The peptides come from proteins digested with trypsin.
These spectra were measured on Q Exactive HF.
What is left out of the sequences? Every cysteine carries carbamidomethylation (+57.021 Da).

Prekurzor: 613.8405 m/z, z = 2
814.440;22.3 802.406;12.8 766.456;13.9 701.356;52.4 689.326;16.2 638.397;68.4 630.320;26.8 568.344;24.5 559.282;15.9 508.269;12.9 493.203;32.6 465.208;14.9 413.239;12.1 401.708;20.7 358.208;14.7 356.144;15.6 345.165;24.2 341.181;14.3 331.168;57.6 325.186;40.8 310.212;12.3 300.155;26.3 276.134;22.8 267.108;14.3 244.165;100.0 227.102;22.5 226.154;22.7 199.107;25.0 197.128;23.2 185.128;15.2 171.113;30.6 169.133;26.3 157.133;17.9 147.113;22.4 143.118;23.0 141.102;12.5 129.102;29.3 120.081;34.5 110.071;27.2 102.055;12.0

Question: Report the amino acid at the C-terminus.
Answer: R = arginine.

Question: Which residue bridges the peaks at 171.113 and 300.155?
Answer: Observed difference: 129.042. Matching residue: glutamate (E). Residue mass: 129.043.

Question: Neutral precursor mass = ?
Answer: It is 1225.666 Da, since (m/z − 1.00728) × 2 gives that value.

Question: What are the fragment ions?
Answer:
y5: 559.282
y6 +A: 630.320
y7 +A: 701.356
y8 +L: 814.440
b2 +GL: 171.113
b3 +E: 300.155
b4 +L: 413.239
a2: 143.118
imm(E): 102.055

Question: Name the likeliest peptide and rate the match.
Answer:
* GLELLAASEAPR 0.99

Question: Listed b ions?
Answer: b2, b3 and b4.

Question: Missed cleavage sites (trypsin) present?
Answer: No missed cleavages.

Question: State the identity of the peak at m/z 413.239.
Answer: The ion b4 accounts for m/z 413.239: the first 4 residues (GLEL), charge 1+.

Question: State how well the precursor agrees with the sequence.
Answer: The m/z calculates to 613.8406, so the error is -0.2 ppm.